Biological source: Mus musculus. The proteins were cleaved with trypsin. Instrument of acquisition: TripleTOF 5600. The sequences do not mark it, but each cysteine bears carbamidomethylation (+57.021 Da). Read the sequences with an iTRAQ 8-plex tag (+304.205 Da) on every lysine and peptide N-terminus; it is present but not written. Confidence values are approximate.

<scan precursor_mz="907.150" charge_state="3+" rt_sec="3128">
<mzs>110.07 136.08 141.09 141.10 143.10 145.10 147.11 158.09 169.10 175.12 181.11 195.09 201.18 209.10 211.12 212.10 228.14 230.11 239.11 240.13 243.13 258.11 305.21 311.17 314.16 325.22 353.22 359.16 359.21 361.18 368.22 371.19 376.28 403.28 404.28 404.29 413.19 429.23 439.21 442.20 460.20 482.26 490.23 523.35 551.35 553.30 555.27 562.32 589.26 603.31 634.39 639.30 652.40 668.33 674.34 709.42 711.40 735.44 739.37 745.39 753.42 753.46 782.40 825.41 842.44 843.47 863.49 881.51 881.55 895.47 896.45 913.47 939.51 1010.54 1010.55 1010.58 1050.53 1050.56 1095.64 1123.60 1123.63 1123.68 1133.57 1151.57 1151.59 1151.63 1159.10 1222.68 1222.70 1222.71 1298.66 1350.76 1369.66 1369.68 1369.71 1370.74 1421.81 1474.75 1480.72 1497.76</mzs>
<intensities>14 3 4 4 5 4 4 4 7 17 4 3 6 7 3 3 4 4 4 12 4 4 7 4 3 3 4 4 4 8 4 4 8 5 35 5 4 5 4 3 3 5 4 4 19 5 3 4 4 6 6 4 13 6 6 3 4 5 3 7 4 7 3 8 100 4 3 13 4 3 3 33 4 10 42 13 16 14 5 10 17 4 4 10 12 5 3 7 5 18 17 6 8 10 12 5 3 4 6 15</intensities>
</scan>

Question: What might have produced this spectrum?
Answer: VFTTQELVQAFTHAPAALEADR
Estimated confidence: very high, 99%

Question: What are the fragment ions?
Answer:
m/z 175.12: y1
m/z 361.18: y3
m/z 490.23: y4
m/z 603.31: y5
m/z 674.34: y6
m/z 745.39: y7
m/z 842.44: y8
m/z 913.47: y9
m/z 1050.53: y10
m/z 1151.57: y11
m/z 1298.66: y12
m/z 1369.68: y13
m/z 1497.76: y14
m/z 404.28: b1
m/z 551.35: b2
m/z 652.40: b3
m/z 753.46: b4
m/z 881.51: b5
m/z 1010.55: b6
m/z 1123.63: b7
m/z 1222.70: b8
m/z 1350.76: b9
m/z 1421.81: b10
m/z 939.51: b14++
m/z 158.09: y1-NH3
m/z 825.41: y8-NH3
m/z 895.47: y9-H2O
m/z 896.45: y9-NH3
m/z 1133.57: y11-H2O
m/z 1480.72: y14-NH3
m/z 634.39: b3-H2O
m/z 735.44: b4-H2O
m/z 863.49: b5-H2O
m/z 1050.56: b17-NH3++
m/z 376.28: a1
m/z 523.35: a2
m/z 1095.64: a7
m/z 181.11: int. HA-CO
m/z 209.10: int. HA
m/z 211.12: int. TH-CO
m/z 228.14: int. VQ
m/z 239.11: int. TH
m/z 240.13: int. APA
m/z 353.22: int. PAAL
m/z 460.20: int. TTQE
m/z 553.30: int. PAALEA
m/z 110.07: immonium H